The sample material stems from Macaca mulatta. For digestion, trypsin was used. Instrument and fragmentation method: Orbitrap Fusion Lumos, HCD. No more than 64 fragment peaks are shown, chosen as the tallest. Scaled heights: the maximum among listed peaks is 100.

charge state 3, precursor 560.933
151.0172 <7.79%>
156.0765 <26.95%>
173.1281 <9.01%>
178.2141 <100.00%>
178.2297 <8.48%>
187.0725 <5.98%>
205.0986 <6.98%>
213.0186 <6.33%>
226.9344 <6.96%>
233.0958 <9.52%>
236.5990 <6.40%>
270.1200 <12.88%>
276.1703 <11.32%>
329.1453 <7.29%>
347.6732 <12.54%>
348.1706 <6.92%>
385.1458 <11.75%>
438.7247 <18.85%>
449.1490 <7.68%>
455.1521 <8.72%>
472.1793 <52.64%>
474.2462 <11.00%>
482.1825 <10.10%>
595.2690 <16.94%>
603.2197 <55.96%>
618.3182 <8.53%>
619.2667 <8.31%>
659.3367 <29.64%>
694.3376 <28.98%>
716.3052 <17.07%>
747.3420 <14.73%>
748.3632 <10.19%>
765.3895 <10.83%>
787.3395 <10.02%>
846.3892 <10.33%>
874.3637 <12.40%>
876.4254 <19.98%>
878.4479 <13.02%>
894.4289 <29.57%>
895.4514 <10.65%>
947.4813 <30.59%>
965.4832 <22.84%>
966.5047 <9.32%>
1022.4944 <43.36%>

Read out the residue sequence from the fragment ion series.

The 3+ precursor at m/z 560.933 corresponds to a neutral mass of 1679.777 Da.

Reading from the C-terminal end, the y series starts at water plus a proton (19.018):
y1 156.0765: +137.0587 = H
y2 270.1200: +114.0435 = N
y3 385.1458: +115.0258 = D
y4 472.1793: +87.0335 = S
y5 603.2197: +131.0404 = M
y6 716.3052: +113.0855 = L/I
y7 787.3395: +71.0343 = A
y8 874.3637: +87.0242 = S
End of the y ladder to MH+: 806.42 = a gap that this step does not resolve

For the b series, read from the N-terminus and start from a proton (1.007):
b ion 482.1825: +481.1752 = a gap that this step does not resolve
b ion 595.2690: +113.0865 = L/I
b ion 694.3376: +99.0686 = V
b ion 965.4832: +271.1456 = maybe D + R; order not shown

Given the precursor mass, the b ion at 694.3376 and the y ion at 874.3637 break bonds that are 113.09 apart: L/I

That gives [481.1752]LVLSALMSDNH; these steps do not settle the rest. Any L could be I.

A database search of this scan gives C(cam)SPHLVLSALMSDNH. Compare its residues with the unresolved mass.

481.1752 = C(cam)SPH (calculated 481.174)
Calculated mass 1679.776 Da; observed 1679.777 Da.

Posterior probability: 99%
Fragment matches: [(156.0765, "y1"), (270.1200, "y2"), (385.1458, "y3"), (472.1793, "y4"), (603.2197, "y5"), (716.3052, "y6"), (787.3395, "y7"), (874.3637, "y8"), (482.1825, "b4"), (595.2690, "b5"), (694.3376, "b6"), (347.6732, "b6++"), (965.4832, "b9"), (455.1521, "y4-NH3"), (876.4254, "b8-H2O"), (438.7247, "b8-H2O++"), (947.4813, "b9-H2O"), (474.2462, "b9-H2O++")]